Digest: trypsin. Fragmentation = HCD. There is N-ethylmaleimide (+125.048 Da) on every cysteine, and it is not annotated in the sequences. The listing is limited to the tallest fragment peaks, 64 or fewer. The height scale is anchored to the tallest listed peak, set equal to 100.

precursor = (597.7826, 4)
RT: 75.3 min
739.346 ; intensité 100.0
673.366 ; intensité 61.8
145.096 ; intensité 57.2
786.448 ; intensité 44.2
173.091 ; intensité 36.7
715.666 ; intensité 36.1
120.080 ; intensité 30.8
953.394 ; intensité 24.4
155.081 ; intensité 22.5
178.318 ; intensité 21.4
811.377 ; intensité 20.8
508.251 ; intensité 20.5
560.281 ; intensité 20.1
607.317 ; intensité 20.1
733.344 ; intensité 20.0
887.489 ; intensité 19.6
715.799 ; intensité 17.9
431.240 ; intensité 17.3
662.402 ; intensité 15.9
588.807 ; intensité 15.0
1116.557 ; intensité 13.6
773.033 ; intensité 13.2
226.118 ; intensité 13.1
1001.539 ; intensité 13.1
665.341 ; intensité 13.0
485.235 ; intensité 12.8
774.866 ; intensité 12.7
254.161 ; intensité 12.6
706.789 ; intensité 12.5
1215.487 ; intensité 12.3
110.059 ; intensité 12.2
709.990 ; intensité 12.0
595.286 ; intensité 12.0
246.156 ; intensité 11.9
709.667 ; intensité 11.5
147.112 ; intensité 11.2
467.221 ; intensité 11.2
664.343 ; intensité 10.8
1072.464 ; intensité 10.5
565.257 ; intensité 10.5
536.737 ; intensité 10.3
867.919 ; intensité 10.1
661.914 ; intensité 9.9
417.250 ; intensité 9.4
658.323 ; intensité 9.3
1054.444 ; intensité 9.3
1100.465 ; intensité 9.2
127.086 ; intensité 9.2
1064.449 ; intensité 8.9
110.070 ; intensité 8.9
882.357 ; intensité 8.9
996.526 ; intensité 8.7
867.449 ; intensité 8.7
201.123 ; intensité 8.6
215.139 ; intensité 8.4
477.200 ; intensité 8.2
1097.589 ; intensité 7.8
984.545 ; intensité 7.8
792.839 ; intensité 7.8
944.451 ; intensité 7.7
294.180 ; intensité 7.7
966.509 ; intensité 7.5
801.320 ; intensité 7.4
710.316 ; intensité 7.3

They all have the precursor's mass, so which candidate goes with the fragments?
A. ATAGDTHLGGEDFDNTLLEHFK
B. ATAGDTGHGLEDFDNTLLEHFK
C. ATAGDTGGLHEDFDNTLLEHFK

A fits best. The b and y ions that match come to 16 for A, 14 for B and 14 for C.

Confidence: secure
Annotation: y1 147.112; y2 294.180; y3 431.240; y4 560.281; y5 673.366; y6 786.448; y7 887.489; y8 1001.539; y9 1116.557; y14^2 811.377; y15^2 867.919; y17^3 658.323; y19^3 715.666; y20^3 739.346; y21^3 773.033; b2 173.091; b2-H2O 155.081; b3-H2O 226.118; a2 145.096; TL internal 215.139; DTHL internal 467.221; imm(H) 110.070; imm(F) 120.080